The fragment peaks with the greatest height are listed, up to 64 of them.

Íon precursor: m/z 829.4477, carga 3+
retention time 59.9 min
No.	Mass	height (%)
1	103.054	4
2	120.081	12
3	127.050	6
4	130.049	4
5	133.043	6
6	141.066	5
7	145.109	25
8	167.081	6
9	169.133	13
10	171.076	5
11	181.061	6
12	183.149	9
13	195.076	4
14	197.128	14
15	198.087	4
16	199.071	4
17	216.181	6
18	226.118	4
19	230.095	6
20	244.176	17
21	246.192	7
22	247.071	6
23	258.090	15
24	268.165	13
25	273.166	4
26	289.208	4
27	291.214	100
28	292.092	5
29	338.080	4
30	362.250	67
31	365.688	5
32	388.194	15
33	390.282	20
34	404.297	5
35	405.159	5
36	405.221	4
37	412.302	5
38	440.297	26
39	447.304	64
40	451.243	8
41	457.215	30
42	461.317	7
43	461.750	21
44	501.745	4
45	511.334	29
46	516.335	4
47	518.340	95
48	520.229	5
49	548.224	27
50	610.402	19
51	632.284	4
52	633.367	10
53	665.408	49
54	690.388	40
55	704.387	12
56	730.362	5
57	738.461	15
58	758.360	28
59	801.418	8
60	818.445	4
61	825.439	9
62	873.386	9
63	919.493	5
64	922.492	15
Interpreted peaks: 291.214 y1 +K[iTRAQ4plex]; 362.250 y2 +A; 461.317 y3 +V; 518.340 y4 +G; 633.367 y5 +D; 690.388 y6 +G; 818.445 y7 +Q; 919.493 y8 +T; 244.176 b1 +[iTRAQ4plex]-V; 440.297 b3 +PV; 511.334 b4 +A; 610.402 b5 +V; 738.461 b6 +Q; 801.418 y7-NH3; 451.243 y8-H2O^2; 216.181 a1; 412.302 a3; 169.133 int. PV-CO; 197.128 int. PV; 268.165 int. PVA; 145.109 whole tag
Proposed peptide: [iTRAQ4plex]-VPVAVQGEDTVQSLTQGDGVAK[iTRAQ4plex]
Confidence in the match: 0.99
Modified residues: an iTRAQ 4-plex tag on the N-terminus and an iTRAQ 4-plex tag on K22
Chemical formula: C101[13C]6H180N28[15N]2O37
Error: -2.2 ppm
Cleavages seen: 13 of 21
Species: Homo sapiens
Observed mass: 2485.321 Da

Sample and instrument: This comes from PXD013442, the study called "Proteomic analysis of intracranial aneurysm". The sample material stems from Homo sapiens. The sample: material: brain vessel tissue; groups in itraq mix: control and three intracranial aneurysm subgroups (pooled). Enzyme used for proteolysis: trypsin. Instrument: LTQ Orbitrap, HCD.